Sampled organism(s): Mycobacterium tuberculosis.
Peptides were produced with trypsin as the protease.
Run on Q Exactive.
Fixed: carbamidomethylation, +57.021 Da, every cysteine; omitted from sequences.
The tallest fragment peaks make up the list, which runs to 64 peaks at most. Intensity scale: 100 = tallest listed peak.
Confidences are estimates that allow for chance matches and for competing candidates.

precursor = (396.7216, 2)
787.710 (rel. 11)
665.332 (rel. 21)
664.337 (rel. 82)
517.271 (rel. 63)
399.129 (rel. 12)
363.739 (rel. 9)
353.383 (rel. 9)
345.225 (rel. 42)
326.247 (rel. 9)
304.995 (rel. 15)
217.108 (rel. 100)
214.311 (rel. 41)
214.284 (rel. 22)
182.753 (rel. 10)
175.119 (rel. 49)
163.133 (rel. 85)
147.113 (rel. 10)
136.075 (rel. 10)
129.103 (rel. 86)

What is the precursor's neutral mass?
M = (m/z − 1.00728) × 2 = 791.429 Da.

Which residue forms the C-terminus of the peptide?
Arginine, written R.

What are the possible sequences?
KFGDAVR - 99%

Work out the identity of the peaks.
y1 = 175.119; y3 = 345.225; y5 = 517.271; y6 = 664.337

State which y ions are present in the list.
y1, y3, y5 and y6.

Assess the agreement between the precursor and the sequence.
The error is -0.4 ppm relative to the theoretical m/z of 396.7218.

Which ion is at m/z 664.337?
The peak at m/z 664.337 is y6: the last 6 residues (FGDAVR), charge 1+.

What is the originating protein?
Putative succinate-semialdehyde dehydrogenase [NADP(+)] 2 (gabD2, P9WNX7), residues 307 to 313.